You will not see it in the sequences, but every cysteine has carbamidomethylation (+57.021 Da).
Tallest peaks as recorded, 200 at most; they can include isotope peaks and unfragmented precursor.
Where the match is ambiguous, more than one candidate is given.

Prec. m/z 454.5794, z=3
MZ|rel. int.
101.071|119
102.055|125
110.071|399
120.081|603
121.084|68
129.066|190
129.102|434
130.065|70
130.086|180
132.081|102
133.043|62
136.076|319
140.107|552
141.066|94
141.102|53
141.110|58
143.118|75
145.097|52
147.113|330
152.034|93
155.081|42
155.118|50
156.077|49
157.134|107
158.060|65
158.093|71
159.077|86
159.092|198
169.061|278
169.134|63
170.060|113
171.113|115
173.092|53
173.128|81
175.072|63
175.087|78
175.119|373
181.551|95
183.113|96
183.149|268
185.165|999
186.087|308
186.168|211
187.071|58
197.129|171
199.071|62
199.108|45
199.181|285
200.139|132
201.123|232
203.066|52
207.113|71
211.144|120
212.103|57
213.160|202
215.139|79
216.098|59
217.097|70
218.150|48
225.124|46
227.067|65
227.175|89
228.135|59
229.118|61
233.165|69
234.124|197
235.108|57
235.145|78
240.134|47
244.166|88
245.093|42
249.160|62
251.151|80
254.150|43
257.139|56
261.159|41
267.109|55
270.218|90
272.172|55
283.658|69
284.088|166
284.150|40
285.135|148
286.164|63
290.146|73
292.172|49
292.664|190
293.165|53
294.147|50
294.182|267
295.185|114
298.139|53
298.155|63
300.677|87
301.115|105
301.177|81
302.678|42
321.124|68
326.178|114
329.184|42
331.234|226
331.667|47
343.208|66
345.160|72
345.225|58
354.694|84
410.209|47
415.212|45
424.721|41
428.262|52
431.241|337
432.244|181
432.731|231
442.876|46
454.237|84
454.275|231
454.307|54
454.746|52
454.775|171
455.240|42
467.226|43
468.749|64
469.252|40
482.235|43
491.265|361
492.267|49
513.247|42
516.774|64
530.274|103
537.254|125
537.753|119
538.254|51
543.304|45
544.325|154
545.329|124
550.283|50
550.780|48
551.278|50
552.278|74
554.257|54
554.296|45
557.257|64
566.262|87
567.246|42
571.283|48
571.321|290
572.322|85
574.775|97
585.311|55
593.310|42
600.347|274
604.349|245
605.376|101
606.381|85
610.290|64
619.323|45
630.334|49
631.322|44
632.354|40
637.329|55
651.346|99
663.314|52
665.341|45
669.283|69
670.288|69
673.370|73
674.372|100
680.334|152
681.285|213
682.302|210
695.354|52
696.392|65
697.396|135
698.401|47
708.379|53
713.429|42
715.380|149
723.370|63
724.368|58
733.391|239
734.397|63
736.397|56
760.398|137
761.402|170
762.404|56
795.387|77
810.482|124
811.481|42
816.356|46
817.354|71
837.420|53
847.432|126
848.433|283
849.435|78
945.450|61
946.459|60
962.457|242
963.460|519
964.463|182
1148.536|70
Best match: WKQSVELCK[Propionyl]K [40%]
Assigned peaks: 101.071 [immonium Q], 102.055 [immonium E], 129.102 [y1-H2O], 130.086 [y1-NH3], 133.043 [immonium C(cam)], 147.113 [y1], 158.093 [b2++], 159.092 [immonium W], 298.155 [b2-NH3], 302.678 [y4++], 331.234 [y2], 491.265 [y3], 492.267 [y3 isotope], 513.247 [b4-NH3], 530.274 [b4], 604.349 [y4], 715.380 [y5-H2O], 733.391 [y5], 734.397 [y5 isotope]

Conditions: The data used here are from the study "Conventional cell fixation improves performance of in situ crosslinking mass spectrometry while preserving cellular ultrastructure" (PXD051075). Organisms in this study: Escherichia coli and Homo sapiens. Experimental condition: strain: A549; material: cells; treatment: 4% formaldehyde fixation; dose: 1 mM labeling reagent; time: 30 min labeling; medium: Ham's F-12K with 10% FBS. Cleavage enzyme: trypsin. Fragmentation by HCD; spectra measured on Orbitrap Eclipse.